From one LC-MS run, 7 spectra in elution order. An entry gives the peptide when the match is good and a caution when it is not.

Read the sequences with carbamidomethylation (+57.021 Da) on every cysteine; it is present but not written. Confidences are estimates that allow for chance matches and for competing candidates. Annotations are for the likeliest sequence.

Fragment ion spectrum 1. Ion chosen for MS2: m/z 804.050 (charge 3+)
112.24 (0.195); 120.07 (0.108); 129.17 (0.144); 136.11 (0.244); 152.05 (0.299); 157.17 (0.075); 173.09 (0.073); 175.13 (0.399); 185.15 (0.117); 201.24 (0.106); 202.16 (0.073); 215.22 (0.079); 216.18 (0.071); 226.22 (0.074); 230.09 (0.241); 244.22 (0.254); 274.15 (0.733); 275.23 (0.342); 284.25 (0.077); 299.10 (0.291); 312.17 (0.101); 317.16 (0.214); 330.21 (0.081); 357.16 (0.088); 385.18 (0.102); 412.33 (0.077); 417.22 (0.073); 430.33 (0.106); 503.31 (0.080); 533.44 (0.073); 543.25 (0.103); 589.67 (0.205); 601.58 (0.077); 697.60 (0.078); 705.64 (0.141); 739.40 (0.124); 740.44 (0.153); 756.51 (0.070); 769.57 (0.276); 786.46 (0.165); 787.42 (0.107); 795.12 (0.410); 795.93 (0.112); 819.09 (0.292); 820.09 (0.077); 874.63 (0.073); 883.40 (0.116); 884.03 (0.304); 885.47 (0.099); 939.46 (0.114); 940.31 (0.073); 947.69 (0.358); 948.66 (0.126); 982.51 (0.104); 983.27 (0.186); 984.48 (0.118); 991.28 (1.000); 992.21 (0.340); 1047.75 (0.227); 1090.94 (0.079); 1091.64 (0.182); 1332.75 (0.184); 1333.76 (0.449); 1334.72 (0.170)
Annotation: y1 = 175.13, y3 = 417.22, y11++ = 705.64, y12++ = 769.57, y13++ = 819.09, y14++ = 883.40, y14+++ = 589.67, y15++ = 947.69, y16++ = 991.28, y17++ = 1047.75, y18++ = 1090.94, b2 = 230.09, b3 = 317.16, b4 = 430.33, y1-H2O = 157.17, y14-H2O++ = 874.63, b3-H2O = 299.10, b4-H2O = 412.33, b7-H2O = 756.51
Call: NN(+0.98)SLSQEVQNAQHQREELER
Assignment confidence: toss-up
Next best: N(+0.98)NSLSQEVQNAQHQREELER (toss-up)
Organism: Escherichia coli

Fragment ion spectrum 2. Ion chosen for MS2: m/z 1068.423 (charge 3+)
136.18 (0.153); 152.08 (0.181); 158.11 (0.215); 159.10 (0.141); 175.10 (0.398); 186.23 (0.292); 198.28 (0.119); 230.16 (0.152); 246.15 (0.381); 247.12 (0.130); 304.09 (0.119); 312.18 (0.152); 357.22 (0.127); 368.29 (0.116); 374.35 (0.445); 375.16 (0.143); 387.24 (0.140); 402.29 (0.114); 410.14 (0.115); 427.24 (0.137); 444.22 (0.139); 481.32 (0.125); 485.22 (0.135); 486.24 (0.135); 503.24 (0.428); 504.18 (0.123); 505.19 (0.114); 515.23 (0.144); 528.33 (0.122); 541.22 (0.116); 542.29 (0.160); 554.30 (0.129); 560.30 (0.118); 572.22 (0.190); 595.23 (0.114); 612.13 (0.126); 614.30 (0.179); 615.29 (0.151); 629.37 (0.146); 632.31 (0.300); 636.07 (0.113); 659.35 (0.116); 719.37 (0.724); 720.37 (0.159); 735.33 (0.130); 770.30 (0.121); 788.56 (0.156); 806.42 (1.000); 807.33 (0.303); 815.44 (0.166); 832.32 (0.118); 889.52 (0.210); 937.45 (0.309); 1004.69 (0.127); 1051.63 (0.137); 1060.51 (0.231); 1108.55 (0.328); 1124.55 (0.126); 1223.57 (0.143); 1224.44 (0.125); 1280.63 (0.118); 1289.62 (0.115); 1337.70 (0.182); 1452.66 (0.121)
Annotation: y1 = 175.10, y2 = 246.15, y3 = 374.35, y4 = 503.24, y5 = 632.31, y6 = 719.37, y7 = 806.42, y8 = 937.45, y9 = 1051.63, y10 = 1108.55, y11 = 1223.57, y12 = 1280.63, y13 = 1337.70, b2 = 186.23, b4 = 387.24, b9 = 832.32, y3-NH3 = 357.22, y4-NH3 = 486.24, y5-H2O = 614.30, b6-H2O = 541.22, b6-NH3 = 542.29, a2 or y1-NH3 = 158.11, b5-NH3 or y4-H2O = 485.22, y3 13C = 375.16, y4 13C = 504.18, y6 13C = 720.37, y7 13C = 807.33, y11 13C = 1224.44
Call: NASNDGSEGMLGAGTGM(+15.99)DANGGN(+0.98)GNMSSEEQAR
Assignment confidence: toss-up
Next best: NASNDGSEGM(+15.99)LGAGTGMDANGGN(+0.98)GNMSSEEQAR (toss-up)
Organism: Escherichia coli

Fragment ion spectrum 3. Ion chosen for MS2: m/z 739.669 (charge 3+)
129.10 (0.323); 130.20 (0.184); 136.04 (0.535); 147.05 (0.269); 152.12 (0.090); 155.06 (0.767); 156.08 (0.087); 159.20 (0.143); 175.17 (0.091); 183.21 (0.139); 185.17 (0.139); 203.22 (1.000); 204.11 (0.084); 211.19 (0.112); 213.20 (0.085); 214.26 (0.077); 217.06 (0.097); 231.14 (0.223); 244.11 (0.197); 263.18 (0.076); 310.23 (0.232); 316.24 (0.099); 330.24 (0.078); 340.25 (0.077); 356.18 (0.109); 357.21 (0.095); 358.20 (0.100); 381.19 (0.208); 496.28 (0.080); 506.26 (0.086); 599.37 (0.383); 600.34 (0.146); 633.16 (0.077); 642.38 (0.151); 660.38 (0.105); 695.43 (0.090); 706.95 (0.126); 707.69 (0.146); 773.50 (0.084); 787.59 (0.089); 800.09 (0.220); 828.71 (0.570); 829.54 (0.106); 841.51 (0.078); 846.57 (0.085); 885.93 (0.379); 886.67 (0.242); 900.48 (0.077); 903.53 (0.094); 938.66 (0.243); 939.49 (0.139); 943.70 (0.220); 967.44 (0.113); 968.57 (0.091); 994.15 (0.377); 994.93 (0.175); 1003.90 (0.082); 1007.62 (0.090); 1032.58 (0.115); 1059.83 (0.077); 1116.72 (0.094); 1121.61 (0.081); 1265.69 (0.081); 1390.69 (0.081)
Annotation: y1 = 147.05, y2 = 310.23, y3 = 381.19, y4 = 496.28, y9 = 967.44, y12 = 1265.69, y12++ = 633.16, y14++ = 800.09, y15++ = 828.71, y16++ = 885.93, y17++ = 943.70, y18++ = 994.15, y19++ = 1059.83, b2 = 231.14, y1-H2O = 129.10, b2-H2O = 213.20, a2 = 203.22, y13++ or y19+++ = 706.95, imm. Y = 136.04, imm. W = 159.20
Call: VMTDN(+0.98)GWFAARPSGTEDAYK
Assignment confidence: very likely
Next best: -
PTMs: deamidation on N5 | Formula: C97H141N25O33S | Theoretical neutral mass: 2215.9844 Da | Explained intensity: 48% | Cleavages seen: 12 of 19 | Organism: Escherichia coli

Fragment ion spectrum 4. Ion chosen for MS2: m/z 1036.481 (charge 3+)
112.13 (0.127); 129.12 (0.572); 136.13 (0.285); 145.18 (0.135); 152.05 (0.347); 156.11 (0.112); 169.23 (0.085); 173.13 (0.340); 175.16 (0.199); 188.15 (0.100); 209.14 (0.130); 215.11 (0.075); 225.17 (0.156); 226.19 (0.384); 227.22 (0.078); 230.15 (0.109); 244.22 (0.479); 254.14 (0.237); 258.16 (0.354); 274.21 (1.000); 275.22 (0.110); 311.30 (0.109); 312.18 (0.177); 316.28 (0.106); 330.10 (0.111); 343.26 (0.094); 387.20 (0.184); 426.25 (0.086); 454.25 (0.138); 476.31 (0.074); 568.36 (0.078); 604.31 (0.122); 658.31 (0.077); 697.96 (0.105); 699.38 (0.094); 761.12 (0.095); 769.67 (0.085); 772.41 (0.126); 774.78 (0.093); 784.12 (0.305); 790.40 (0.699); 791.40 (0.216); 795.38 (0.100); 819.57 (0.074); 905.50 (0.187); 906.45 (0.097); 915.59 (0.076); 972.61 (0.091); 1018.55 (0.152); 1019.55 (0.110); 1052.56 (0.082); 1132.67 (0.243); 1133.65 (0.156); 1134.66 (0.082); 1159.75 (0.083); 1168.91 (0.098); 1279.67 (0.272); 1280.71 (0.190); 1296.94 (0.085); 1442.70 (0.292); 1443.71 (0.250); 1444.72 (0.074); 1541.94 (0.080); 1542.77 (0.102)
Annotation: y1 = 175.16, y2 = 274.21, y4 = 476.31, y5 = 604.31, y7 = 790.40, y8 = 905.50, y9 = 1018.55, y10 = 1132.67, y11 = 1279.67, y12 = 1442.70, y13 = 1541.94, y20++ = 1168.91, y22++ = 1296.94, b2 = 173.13, b4 = 387.20, b5++ = 258.16, b7 = 772.41, b12++ = 658.31, b14++ = 784.12, b3-H2O = 254.14, a2 = 145.18, a3 = 244.22, b20++ or y20-H2O++ = 1159.75, imm. Y = 136.13, y7 13C = 791.40, y8 13C = 906.45, y9 13C = 1019.55, y10 13C = 1133.65, y11 13C = 1280.71, y12 13C = 1443.71
Call: ATVDKPCPVN(+0.98)MTNHVYFNLDGEQSDVR
Assignment confidence: toss-up
Next best: ATVDKPCPVNMTN(+0.98)HVYFNLDGEQSDVR (long shot); ATVDKPCPVNMTNHVYFN(+0.98)LDGEQSDVR (long shot)
Organism: Escherichia coli

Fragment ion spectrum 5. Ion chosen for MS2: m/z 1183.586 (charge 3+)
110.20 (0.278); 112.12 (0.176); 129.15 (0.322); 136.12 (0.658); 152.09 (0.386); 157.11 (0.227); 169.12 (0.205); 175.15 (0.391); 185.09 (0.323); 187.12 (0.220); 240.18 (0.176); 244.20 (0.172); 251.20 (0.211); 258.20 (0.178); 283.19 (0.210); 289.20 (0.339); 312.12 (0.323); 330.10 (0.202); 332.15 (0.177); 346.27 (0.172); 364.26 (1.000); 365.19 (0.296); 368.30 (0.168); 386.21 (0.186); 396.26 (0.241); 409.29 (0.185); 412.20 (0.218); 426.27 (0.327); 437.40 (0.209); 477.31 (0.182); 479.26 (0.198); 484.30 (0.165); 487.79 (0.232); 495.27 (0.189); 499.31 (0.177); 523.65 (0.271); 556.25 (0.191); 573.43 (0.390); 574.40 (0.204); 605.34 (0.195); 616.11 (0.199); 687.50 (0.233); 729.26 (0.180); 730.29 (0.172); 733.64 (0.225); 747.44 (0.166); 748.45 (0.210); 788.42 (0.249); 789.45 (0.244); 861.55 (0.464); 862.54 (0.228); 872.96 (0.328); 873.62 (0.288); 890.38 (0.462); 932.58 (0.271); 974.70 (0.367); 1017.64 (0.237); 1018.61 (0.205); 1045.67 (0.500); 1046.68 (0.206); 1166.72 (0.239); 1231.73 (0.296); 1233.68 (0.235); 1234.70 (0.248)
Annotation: y1 = 175.15, y2 = 289.20, y3 = 426.27, y4 = 573.43, y6 = 789.45, y7 = 890.38, y10 = 1234.70, y13++ = 788.42, b3 = 364.26, b4 = 477.31, b5 = 605.34, b7 = 861.55, b8 = 974.70, b8++ = 487.79, b9 = 1045.67, b9++ = 523.65, b11 = 1231.73, y1-H2O = 157.11, y3-NH3 = 409.29, b3-H2O = 346.27, a9 = 1017.64, imm. H = 110.20, b3 13C = 365.19, b7 13C = 862.54, b9 13C = 1046.68
Call: ILHIQQQLAGEQVALSDEVNQSEQTTN(+0.98)FHNR
Assignment confidence: very likely
Next best: -
PTMs: deamidation on N27 | Formula: C150H238N46O54 | Theoretical neutral mass: 3547.7292 Da | Explained intensity: 47% | Cleavages seen: 15 of 30 | Organism: Escherichia coli

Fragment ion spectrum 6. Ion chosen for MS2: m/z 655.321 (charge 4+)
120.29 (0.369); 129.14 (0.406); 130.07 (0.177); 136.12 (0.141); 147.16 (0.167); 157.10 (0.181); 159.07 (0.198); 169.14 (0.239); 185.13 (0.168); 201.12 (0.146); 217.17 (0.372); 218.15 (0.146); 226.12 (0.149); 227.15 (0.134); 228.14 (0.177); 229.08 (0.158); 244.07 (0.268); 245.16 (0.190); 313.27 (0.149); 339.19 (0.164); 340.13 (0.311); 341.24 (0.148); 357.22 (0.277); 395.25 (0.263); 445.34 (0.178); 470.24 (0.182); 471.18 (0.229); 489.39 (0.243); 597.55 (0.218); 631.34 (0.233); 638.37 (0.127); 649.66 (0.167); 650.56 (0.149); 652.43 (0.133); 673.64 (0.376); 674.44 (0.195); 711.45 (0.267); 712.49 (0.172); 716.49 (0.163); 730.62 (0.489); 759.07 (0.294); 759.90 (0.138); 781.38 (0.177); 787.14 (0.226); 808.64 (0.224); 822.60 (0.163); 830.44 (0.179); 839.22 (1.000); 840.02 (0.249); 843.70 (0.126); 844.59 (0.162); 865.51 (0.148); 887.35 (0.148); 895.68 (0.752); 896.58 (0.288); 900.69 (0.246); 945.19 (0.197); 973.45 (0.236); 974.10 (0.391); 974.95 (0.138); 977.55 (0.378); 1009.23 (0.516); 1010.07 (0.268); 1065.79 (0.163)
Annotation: y1 = 147.16, y4 = 445.34, y5 = 631.34, y11++ = 730.62, y12++ = 759.07, y13++ = 839.22, y14++ = 895.68, y14+++ = 597.55, y15++ = 945.19, y16++ = 973.45, y17++ = 1009.23, y18++ = 1065.79, b2 = 244.07, b3 = 357.22, y1-H2O = 129.14, y2-NH3 = 201.12, y3-H2O = 313.27, b2-H2O = 226.12, b3-H2O = 339.19, b3-NH3 = 340.13, b4-H2O = 470.24, b4-NH3 or b9++ = 471.18, imm. Y = 136.12, imm. W = 159.07
Call: QDLMLAGVICGNRYEEHWNLAK selected as M+1
Assignment confidence: likely
Next best: QDLMLAGVICGN(+0.98)RYEEHWNLAK (long shot)
Organism: Escherichia coli

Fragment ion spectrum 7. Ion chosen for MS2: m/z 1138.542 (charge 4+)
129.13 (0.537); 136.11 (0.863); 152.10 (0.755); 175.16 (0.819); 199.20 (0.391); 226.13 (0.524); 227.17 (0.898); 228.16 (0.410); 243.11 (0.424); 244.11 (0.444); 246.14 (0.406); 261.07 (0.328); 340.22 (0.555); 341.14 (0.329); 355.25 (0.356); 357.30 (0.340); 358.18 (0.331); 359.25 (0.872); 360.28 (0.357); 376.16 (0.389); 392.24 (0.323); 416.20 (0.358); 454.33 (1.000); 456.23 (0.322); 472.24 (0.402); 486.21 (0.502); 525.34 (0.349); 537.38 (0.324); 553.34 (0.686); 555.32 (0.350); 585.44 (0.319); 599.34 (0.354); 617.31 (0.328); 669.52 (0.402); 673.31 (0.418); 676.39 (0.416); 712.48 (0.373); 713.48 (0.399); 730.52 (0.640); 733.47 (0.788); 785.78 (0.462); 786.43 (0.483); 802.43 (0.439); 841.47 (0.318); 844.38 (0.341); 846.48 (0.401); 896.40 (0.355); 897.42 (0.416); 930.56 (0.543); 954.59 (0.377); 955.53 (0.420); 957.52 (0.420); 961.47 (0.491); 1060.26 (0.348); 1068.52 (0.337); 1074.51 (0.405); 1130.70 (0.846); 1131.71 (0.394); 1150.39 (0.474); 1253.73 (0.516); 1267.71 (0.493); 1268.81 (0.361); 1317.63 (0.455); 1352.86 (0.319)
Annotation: y1 = 175.16, y3 = 359.25, y6 = 673.31, y7 = 802.43, y8 = 930.56, y10 = 1130.70, y11 = 1267.71, b6 = 617.31, b9 = 957.52, b17++ = 955.53, b6-H2O = 599.34, y2 or a3 = 246.14, imm. Y = 136.11, y10 13C = 1131.71, y11 13C = 1268.81
Call: AAMEDVLKVQDQNQIPELNVYQCGTYQM(+15.99)HSLQEAQDIAR selected as M+1
Assignment confidence: likely
Next best: AAMEDVLKVQDQNQIPELN(+0.98)VYQCGTYQM(+15.99)HSLQEAQDIAR (long shot)

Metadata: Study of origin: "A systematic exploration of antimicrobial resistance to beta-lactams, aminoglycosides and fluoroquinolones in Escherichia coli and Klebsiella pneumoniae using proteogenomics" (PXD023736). The origin of the sample is Escherichia coli. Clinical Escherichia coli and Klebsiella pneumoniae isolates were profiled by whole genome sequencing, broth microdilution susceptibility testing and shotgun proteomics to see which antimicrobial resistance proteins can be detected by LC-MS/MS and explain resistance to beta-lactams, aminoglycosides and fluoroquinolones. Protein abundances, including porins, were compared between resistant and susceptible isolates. Sample details: material: cell pellet; medium: Mueller-Hinton II broth; time: overnight culture. Proteolytic enzyme: trypsin. Tandem mass spectra were obtained on Orbitrap Fusion Lumos by means of HCD fragmentation. Fragments were measured at unit resolution, so match them within 0.5 m/z.